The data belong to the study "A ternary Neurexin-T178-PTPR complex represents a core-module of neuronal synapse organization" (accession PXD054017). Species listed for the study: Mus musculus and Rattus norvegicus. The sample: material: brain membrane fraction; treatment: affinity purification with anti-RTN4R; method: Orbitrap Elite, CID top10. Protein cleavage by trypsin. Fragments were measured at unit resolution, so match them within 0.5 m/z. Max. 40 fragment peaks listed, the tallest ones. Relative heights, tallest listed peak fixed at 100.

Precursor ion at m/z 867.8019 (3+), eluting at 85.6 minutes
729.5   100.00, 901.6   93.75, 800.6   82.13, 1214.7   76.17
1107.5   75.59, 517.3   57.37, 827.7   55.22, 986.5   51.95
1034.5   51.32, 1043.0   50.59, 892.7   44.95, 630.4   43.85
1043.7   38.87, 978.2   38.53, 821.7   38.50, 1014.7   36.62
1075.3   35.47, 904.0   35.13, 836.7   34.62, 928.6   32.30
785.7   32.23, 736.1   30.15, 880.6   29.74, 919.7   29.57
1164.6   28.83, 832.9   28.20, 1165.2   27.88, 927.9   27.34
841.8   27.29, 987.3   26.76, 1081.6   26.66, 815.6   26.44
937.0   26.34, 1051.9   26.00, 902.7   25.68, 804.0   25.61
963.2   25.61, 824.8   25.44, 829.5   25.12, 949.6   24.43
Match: (+57.02)-GGFKNTTPDELLSAVLTAVLQDVR
Confidence: 15%
Not ruled out: GGFK(+57.02)NTTPDELLSAVLTAVLQDVR (10%); something unlisted (75%)
Interpreted peaks (first sequence): 517.3 [y4+], 630.4 [y5+], 729.5 [y6+], 800.6 [y7+], 901.6 [y8+], 1014.7 [y9+], 937.0 [b18++], 986.5 [b19++], 1043.0 [b20++], 1107.5 [b21++], 1164.6 [b22++], 902.7 [y8+ 13C]